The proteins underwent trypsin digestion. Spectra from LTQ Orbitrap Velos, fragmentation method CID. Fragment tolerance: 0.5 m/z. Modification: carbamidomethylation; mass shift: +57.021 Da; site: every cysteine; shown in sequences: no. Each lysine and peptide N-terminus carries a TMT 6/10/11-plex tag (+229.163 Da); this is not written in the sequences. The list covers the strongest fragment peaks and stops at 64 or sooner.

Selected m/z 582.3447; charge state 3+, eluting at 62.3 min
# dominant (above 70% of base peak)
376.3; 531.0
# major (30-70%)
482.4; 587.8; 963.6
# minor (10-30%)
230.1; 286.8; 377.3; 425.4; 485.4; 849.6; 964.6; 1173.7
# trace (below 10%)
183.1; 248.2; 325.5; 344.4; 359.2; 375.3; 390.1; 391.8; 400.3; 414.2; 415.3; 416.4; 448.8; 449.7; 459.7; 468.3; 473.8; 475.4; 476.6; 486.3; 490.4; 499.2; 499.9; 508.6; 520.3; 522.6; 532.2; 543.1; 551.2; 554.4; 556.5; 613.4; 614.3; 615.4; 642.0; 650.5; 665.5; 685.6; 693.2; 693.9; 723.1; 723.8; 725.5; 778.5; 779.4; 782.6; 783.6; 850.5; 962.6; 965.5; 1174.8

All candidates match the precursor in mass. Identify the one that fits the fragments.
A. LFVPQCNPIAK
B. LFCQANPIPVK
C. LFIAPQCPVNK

Answer: B

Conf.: near certain
Ion assignments:
y3++: 286.8
y1+: 376.3
y1+ iso1: 377.3
y5++: 391.8
b5++: 425.4
y6++: 448.8
y2+: 475.4
b6++: 482.4
b2+: 490.4
b7++: 531.0
y3-H2O+: 554.4
b8++: 587.8
b3+: 650.5
y4+ or b10++: 685.6
b4+: 778.5
b4+ iso1: 779.4
y5+: 782.6
y5+ iso1: 783.6
b5+: 849.6
b5+ iso1: 850.5
b6+: 963.6
b6+ iso1: 964.6
b8+: 1173.7
b8+ iso1: 1174.8